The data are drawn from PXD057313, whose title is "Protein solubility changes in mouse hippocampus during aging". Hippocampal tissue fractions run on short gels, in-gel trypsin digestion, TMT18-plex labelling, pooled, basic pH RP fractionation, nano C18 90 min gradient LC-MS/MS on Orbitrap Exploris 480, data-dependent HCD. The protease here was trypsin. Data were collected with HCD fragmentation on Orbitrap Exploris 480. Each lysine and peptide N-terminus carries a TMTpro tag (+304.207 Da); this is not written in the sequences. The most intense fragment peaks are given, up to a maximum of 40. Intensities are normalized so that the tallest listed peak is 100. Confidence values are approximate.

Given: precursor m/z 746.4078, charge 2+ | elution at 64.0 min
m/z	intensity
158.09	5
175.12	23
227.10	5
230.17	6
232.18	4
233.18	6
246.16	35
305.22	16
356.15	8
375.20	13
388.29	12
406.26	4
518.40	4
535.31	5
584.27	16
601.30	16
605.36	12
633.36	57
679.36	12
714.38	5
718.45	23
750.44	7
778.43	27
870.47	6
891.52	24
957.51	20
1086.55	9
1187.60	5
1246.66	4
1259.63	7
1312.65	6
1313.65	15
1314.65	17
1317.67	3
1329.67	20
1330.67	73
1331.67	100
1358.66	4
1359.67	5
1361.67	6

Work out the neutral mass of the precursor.
The expression (m/z − 1.00728) × 2 evaluates to 1490.801 Da.

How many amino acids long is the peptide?
A total of 11 residues.

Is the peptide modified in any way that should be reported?
Nope.

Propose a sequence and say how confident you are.
TESGVLPEEAR
Confidence in the match: firm

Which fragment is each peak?
175.12  y1
246.16  y2
375.20  y3
601.30  y5
714.38  y6
870.47  y8
957.51  y9
1086.55  y10
406.26  b1
535.31  b2
679.36  b4
778.43  b5
891.52  b6
1246.66  b9
158.09  y1-17
584.27  y5-17
750.44  a5
356.15  PEE internal
305.22  whole tag

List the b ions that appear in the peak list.
b1, b2, b4, b5, b6 and b9.